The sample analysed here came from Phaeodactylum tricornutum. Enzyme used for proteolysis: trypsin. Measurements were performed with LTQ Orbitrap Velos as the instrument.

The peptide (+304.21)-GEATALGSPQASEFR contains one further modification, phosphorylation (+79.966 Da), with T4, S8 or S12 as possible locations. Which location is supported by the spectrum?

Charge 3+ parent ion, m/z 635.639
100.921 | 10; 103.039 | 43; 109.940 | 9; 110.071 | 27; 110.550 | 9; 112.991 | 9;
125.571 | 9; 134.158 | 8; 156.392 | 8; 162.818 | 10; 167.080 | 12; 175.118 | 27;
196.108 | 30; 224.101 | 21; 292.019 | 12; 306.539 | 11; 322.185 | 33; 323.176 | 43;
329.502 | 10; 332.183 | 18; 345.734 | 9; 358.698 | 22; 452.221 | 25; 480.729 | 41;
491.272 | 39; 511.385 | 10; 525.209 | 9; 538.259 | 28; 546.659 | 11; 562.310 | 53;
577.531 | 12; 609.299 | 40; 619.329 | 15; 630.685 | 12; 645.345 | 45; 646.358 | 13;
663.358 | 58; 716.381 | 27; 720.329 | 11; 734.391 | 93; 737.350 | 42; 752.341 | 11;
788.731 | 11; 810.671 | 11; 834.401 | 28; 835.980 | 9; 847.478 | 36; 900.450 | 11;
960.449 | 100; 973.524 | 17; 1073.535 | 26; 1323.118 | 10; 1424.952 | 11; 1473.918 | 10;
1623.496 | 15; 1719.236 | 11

Fits S8, not T4: b4 at 663.358, b5 at 734.391 and b6 at 847.478. Checked against y4 at 538.259, y5 at 609.299 and y6 at 737.350: S8 fits, no fit for S12. It sits on S8: (+304.21)-GEATALGS(+79.97)PQASEFR.

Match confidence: 99%
Peak annotations:
| m/z | ion |
|---|---|
| 960.449 | y9-H3PO4 |
| 734.391 | b5 |
| 663.358 | b4 |
| 562.310 | b3 |
| 645.345 | b4-H2O |
| 737.350 | y6 |
| 480.729 | y9-H3PO4^2 |
| 609.299 | y5 |
| 491.272 | b2 |
| 847.478 | b6 |
| 322.185 | y2 |
| 538.259 | y4 |
| 834.401 | y7 |
| 716.381 | b5-H2O |
| 175.118 | y1 |
| 1073.535 | y10-H3PO4 |
| 452.221 | y8-H3PO4^2 |
| 973.524 | b8-H3PO4 |
| 720.329 | y6-NH3 |